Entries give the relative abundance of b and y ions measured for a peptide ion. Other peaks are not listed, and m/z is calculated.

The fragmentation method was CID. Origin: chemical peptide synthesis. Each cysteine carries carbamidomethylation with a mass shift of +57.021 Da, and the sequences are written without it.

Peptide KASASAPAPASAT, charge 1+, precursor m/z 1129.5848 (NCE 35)
m/z 1010.527, Int. 100 "b12"
m/z 1001.490, Int. 17 "y12"
m/z 939.489, Int. 29 "b11"
m/z 930.453, Int. 15 "y11"
m/z 852.457, Int. 42 "b10"
m/z 843.421, Int. 6 "y10"
m/z 781.420, Int. 4 "b9"
m/z 772.384, Int. 5 "y9"
m/z 685.352, Int. 24 "y8"
m/z 684.367, Int. 94 "b8"
m/z 614.314, Int. 85 "y7"
m/z 613.330, Int. 8 "b7"
m/z 517.262, Int. 5 "y6"
m/z 516.278, Int. 20 "b6"
m/z 446.225, Int. 44 "y5"
m/z 445.241, Int. 1 "b5"
m/z 358.208, Int. 6 "b4"

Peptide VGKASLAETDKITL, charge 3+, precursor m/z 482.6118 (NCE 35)
m/z 1100.595, Int. 1 "b11"
m/z 1003.567, Int. 1 "y9"
m/z 972.500, Int. 1 "b10"
m/z 890.483, Int. 1 "y8"
m/z 857.473, Int. 1 "b9"
m/z 819.446, Int. 8 "y7"
m/z 756.425, Int. 12 "b8"
m/z 690.403, Int. 33 "y6"
m/z 673.880, Int. 10 "y13++"
m/z 657.867, Int. 100 "b13++"
m/z 645.369, Int. 3 "y12++"
m/z 627.382, Int. 23 "b7"
m/z 607.343, Int. 48 "b12++"
m/z 589.356, Int. 22 "y5"
m/z 581.322, Int. 1 "y11++"
m/z 556.345, Int. 15 "b6"
m/z 550.801, Int. 6 "b11++"
m/z 545.803, Int. 1 "y10++"
m/z 502.287, Int. 1 "y9++"
m/z 474.329, Int. 6 "y4"
m/z 445.745, Int. 4 "y8++"
m/z 443.261, Int. 2 "b5"
m/z 429.240, Int. 15 "b9++"
m/z 410.227, Int. 8 "y7++"
m/z 378.716, Int. 15 "b8++"
m/z 356.229, Int. 2 "b4"
m/z 346.234, Int. 6 "y3"
m/z 345.705, Int. 17 "y6++"
m/z 314.195, Int. 11 "b7++"
m/z 295.181, Int. 1 "y5++"
m/z 285.192, Int. 7 "b3"
m/z 278.676, Int. 1 "b6++"
m/z 233.150, Int. 18 "y2"
m/z 222.134, Int. 1 "b5++"
m/z 157.097, Int. 1 "b2"
m/z 143.100, Int. 1 "b3++"

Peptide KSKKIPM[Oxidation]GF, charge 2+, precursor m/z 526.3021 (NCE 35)
m/z 923.502, Int. 55 "y8"
m/z 886.518, Int. 2 "b8"
m/z 836.470, Int. 18 "y7"
m/z 829.496, Int. 2 "b7"
m/z 708.375, Int. 17 "y6"
m/z 682.461, Int. 2 "b6"
m/z 585.408, Int. 51 "b5"
m/z 580.280, Int. 16 "y5"
m/z 472.324, Int. 14 "b4"
m/z 467.196, Int. 100 "y4"
m/z 462.255, Int. 45 "y8++"
m/z 443.763, Int. 46 "b8++"
m/z 418.739, Int. 4 "y7++"
m/z 415.252, Int. 22 "b7++"
m/z 370.143, Int. 7 "y3"
m/z 344.229, Int. 10 "b3"
m/z 341.734, Int. 1 "b6++"
m/z 293.208, Int. 1 "b5++"
m/z 223.108, Int. 2 "y2"
m/z 216.134, Int. 14 "b2"
m/z 166.086, Int. 3 "y1"

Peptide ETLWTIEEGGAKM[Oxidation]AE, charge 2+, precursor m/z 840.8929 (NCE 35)
m/z 1533.725, Int. 3 "b14"
m/z 1462.688, Int. 22 "b13"
m/z 1450.688, Int. 1 "y13"
m/z 1337.604, Int. 29 "y12"
m/z 1315.653, Int. 51 "b12"
m/z 1187.558, Int. 43 "b11"
m/z 1151.525, Int. 67 "y11"
m/z 1116.521, Int. 8 "b10"
m/z 1059.499, Int. 13 "b9"
m/z 1050.477, Int. 41 "y10"
m/z 1002.478, Int. 20 "b8"
m/z 937.393, Int. 80 "y9"
m/z 873.435, Int. 16 "b7"
m/z 808.351, Int. 92 "y8"
m/z 776.372, Int. 2 "y14++"
m/z 767.366, Int. 100 "b14++"
m/z 744.393, Int. 36 "b6"
m/z 731.848, Int. 100 "b13++"
m/z 679.308, Int. 57 "y7"
m/z 669.306, Int. 24 "y12++"
m/z 658.330, Int. 11 "b12++"
m/z 631.309, Int. 7 "b5"
m/z 622.286, Int. 31 "y6"
m/z 576.266, Int. 1 "y11++"
m/z 565.265, Int. 18 "y5"
m/z 530.261, Int. 14 "b4"
m/z 494.228, Int. 47 "y4"
m/z 469.200, Int. 1 "y9++"
m/z 404.679, Int. 2 "y8++"
m/z 366.133, Int. 31 "y3"
m/z 344.182, Int. 5 "b3"
m/z 340.158, Int. 1 "y7++"
m/z 231.098, Int. 1 "b2"

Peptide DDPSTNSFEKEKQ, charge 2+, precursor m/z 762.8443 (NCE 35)
m/z 1409.654, Int. 1 "y12"
m/z 1378.612, Int. 1 "b12"
m/z 1294.627, Int. 1 "y11"
m/z 1250.517, Int. 5 "b11"
m/z 1197.575, Int. 1 "y10"
m/z 1121.475, Int. 1 "b10"
m/z 1110.543, Int. 1 "y9"
m/z 1009.495, Int. 2 "y8"
m/z 993.380, Int. 3 "b9"
m/z 895.452, Int. 2 "y7"
m/z 864.337, Int. 1 "b8"
m/z 808.420, Int. 2 "y6"
m/z 717.269, Int. 1 "b7"
m/z 705.331, Int. 13 "y12++"
m/z 689.810, Int. 3 "b12++"
m/z 661.352, Int. 1 "y5"
m/z 647.817, Int. 100 "y11++"
m/z 630.237, Int. 8 "b6"
m/z 625.762, Int. 1 "b11++"
m/z 599.291, Int. 1 "y10++"
m/z 561.241, Int. 1 "b10++"
m/z 555.775, Int. 1 "y9++"
m/z 532.309, Int. 3 "y4"
m/z 516.194, Int. 1 "b5"
m/z 505.251, Int. 1 "y8++"
m/z 448.230, Int. 1 "y7++"
m/z 415.146, Int. 1 "b4"
m/z 404.214, Int. 1 "y3"
m/z 328.114, Int. 1 "b3"
m/z 275.171, Int. 1 "y2"
m/z 231.061, Int. 1 "b2"

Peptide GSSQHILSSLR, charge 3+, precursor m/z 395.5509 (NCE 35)
m/z 825.494, Int. 1 "y7"
m/z 810.410, Int. 1 "b8"
m/z 723.378, Int. 3 "b7"
m/z 688.435, Int. 2 "y6"
m/z 610.294, Int. 4 "b6"
m/z 575.351, Int. 22 "y5"
m/z 564.312, Int. 1 "y10++"
m/z 505.767, Int. 1 "b10++"
m/z 497.210, Int. 4 "b5"
m/z 477.280, Int. 26 "y8++"
m/z 462.267, Int. 100 "y4"
m/z 449.225, Int. 2 "b9++"
m/z 413.251, Int. 16 "y7++"
m/z 405.709, Int. 3 "b8++"
m/z 375.235, Int. 14 "y3"
m/z 362.193, Int. 70 "b7++"
m/z 360.151, Int. 2 "b4"
m/z 344.721, Int. 36 "y6++"
m/z 305.651, Int. 6 "b6++"
m/z 288.203, Int. 12 "y2"
m/z 288.179, Int. 12 "y5++"
m/z 249.109, Int. 1 "b5++"
m/z 232.093, Int. 9 "b3"
m/z 231.637, Int. 9 "y4++"
m/z 188.121, Int. 1 "y3++"
m/z 175.119, Int. 1 "y1"
m/z 145.061, Int. 19 "b2"

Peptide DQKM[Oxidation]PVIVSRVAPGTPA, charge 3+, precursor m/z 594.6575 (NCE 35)
m/z 1067.621, Int. 1 "y11"
m/z 954.537, Int. 1 "y10"
m/z 927.497, Int. 1 "b8"
m/z 855.468, Int. 1 "y9"
m/z 828.428, Int. 1 "b7"
m/z 798.432, Int. 99 "b15++"
m/z 768.436, Int. 1 "y8"
m/z 747.909, Int. 2 "b14++"
m/z 719.398, Int. 1 "b13++"
m/z 715.344, Int. 1 "b6"
m/z 705.892, Int. 1 "y14++"
m/z 670.871, Int. 100 "b12++"
m/z 635.353, Int. 4 "b11++"
m/z 632.375, Int. 1 "y13++"
m/z 616.276, Int. 1 "b5"
m/z 612.335, Int. 1 "y7"
m/z 585.819, Int. 9 "b10++"
m/z 534.314, Int. 1 "y11++"
m/z 519.223, Int. 2 "b4"
m/z 513.267, Int. 2 "y6"
m/z 507.768, Int. 1 "b9++"
m/z 464.252, Int. 1 "b8++"
m/z 442.230, Int. 24 "y5"
m/z 428.238, Int. 1 "y9++"
m/z 414.718, Int. 1 "b7++"
m/z 372.188, Int. 1 "b3"
m/z 358.176, Int. 1 "b6++"
m/z 345.177, Int. 1 "y4"
m/z 288.155, Int. 1 "y3"
m/z 260.115, Int. 1 "b4++"
m/z 244.093, Int. 1 "b2"
m/z 187.108, Int. 7 "y2"

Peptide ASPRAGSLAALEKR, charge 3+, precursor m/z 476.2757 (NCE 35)
m/z 1124.606, Int. 2 "b12"
m/z 1015.589, Int. 1 "y10"
m/z 995.563, Int. 1 "b11"
m/z 887.531, Int. 1 "y8"
m/z 882.479, Int. 14 "b10"
m/z 811.442, Int. 16 "b9"
m/z 800.499, Int. 1 "y7"
m/z 740.405, Int. 23 "b8"
m/z 687.415, Int. 24 "y6"
m/z 678.391, Int. 8 "y13++"
m/z 634.875, Int. 100 "y12++"
m/z 627.321, Int. 16 "b7"
m/z 626.854, Int. 7 "b13++"
m/z 616.378, Int. 50 "y5"
m/z 586.349, Int. 3 "y11++"
m/z 562.807, Int. 12 "b12++"
m/z 545.341, Int. 45 "y4"
m/z 540.289, Int. 4 "b6"
m/z 508.298, Int. 8 "y10++"
m/z 498.285, Int. 6 "b11++"
m/z 483.267, Int. 9 "b5"
m/z 444.269, Int. 5 "y8++"
m/z 441.743, Int. 12 "b10++"
m/z 432.257, Int. 57 "y3"
m/z 412.230, Int. 9 "b4"
m/z 406.225, Int. 18 "b9++"
m/z 400.753, Int. 4 "y7++"
m/z 370.706, Int. 11 "b8++"
m/z 344.211, Int. 26 "y6++"
m/z 314.164, Int. 2 "b7++"
m/z 308.692, Int. 20 "y5++"
m/z 303.214, Int. 40 "y2"
m/z 273.174, Int. 15 "y4++"
m/z 256.129, Int. 2 "b3"
m/z 242.137, Int. 1 "b5++"
m/z 216.632, Int. 1 "y3++"
m/z 175.119, Int. 14 "y1"
m/z 159.076, Int. 4 "b2"
m/z 152.111, Int. 1 "y2++"

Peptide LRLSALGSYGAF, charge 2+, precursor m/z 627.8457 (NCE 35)
m/z 1141.600, Int. 1 "y11"
m/z 1089.605, Int. 70 "b11"
m/z 1018.568, Int. 42 "b10"
m/z 985.499, Int. 18 "y10"
m/z 961.547, Int. 75 "b9"
m/z 872.415, Int. 4 "y9"
m/z 798.483, Int. 52 "b8"
m/z 785.383, Int. 8 "y8"
m/z 714.346, Int. 24 "y7"
m/z 711.451, Int. 24 "b7"
m/z 654.430, Int. 94 "b6"
m/z 601.262, Int. 44 "y6"
m/z 571.304, Int. 1 "y11++"
m/z 545.306, Int. 100 "b11++"
m/z 544.240, Int. 11 "y5"
m/z 541.346, Int. 33 "b5"
m/z 509.788, Int. 33 "b10++"
m/z 481.277, Int. 3 "b9++"
m/z 470.309, Int. 17 "b4"
m/z 457.208, Int. 28 "y4"
m/z 399.745, Int. 1 "b8++"
m/z 383.277, Int. 4 "b3"
m/z 356.229, Int. 1 "b7++"
m/z 294.145, Int. 11 "y3"
m/z 270.192, Int. 9 "b2"
m/z 237.123, Int. 13 "y2"